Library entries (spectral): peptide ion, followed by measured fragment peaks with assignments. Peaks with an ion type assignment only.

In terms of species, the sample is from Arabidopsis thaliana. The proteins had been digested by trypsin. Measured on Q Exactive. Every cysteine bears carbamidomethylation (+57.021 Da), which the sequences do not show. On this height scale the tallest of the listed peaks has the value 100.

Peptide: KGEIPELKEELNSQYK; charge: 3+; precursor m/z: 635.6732
626.3345 42 y10 2+
630.0061 48 prec-NH3 3+
639.3060 19 y5
654.3541 44 b6
739.3881 89 y12 2+
752.3954 43 y6
767.4258 37 b7
881.4300 42 y7
888.9571 37 y15 2+
1010.4852 100 y8
1138.5753 24 y9
ID confidence: 0.99

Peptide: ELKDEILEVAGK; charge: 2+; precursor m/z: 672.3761
468.2500 24 b4-H2O
486.2613 12 b4
503.2836 23 y5
542.7959 10 y10-NH3 2+
551.3137 60 y10 2+
597.2879 18 b5-H2O
607.8554 12 y11 2+
616.3701 32 y6
663.3731 78 prec-H2O 2+
710.3755 17 b6-H2O
823.4575 9 b7-H2O
840.4778 9 y8-H2O
858.4950 31 y8
952.5047 16 b8-H2O
970.5083 15 b8
973.5218 100 y9
1101.6180 41 y10
ID confidence: 0.99